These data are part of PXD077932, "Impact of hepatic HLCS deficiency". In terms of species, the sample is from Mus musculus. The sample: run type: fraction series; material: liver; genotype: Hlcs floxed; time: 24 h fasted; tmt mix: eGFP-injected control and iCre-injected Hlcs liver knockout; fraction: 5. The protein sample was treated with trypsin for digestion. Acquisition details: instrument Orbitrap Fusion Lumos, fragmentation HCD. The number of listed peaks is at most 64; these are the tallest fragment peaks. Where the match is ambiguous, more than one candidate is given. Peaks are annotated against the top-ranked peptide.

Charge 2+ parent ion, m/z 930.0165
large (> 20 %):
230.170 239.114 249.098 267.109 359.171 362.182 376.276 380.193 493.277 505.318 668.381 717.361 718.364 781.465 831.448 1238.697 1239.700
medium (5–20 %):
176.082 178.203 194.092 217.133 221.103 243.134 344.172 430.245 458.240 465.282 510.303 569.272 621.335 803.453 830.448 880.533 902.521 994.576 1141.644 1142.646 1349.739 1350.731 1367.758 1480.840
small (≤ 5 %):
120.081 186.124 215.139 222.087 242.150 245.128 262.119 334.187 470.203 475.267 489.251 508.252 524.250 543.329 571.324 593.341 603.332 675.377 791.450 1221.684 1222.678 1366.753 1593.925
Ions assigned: 376.276 [y1 +K[TMT6plex]]; 505.318 [y2 +E]; 668.381 [y3 +Y]; 781.465 [y4 +L]; 880.533 [y5 +V]; 994.576 [y6 +N]; 1141.644 [y7 +F]; 571.324 [y7 2+]; 1238.697 [y8 +P]; 1366.753 [y9 +Q]; 267.109 [b2 +HE]; 380.193 [b3 +L]; 493.277 [b4 +L]; 621.335 [b5 +Q]; 1349.739 [y9-NH3]; 249.098 [b2-H2O]; 362.182 [b3-H2O]; 475.267 [b4-H2O]; 239.114 [a2]; 465.282 [a4]; 593.341 [a5]; 215.139 [EL-CO internal]; 217.133 [PF-CO internal]; 242.150 [LQ internal]; 243.134 [EL internal]; 245.128 [PF internal]; 262.119 [FN internal]; 359.171 [PFN internal]; 458.240 [PFNV internal]; 120.081 [imm F]; 230.170 [intact tag]; 1350.731 [y9-NH3 isotope]
Sequence: HELLQPFNVLYEK[TMT6plex]
Chance of being right: 99%
Backbone bonds with an ion: 11 of 12
Protein match: Proliferation-associated protein 2G4 (Pa2g4, P50580)
Taxon: Mus musculus
Measured neutral mass: 1858.018 Da
Order not shown by the fragments: H1-E2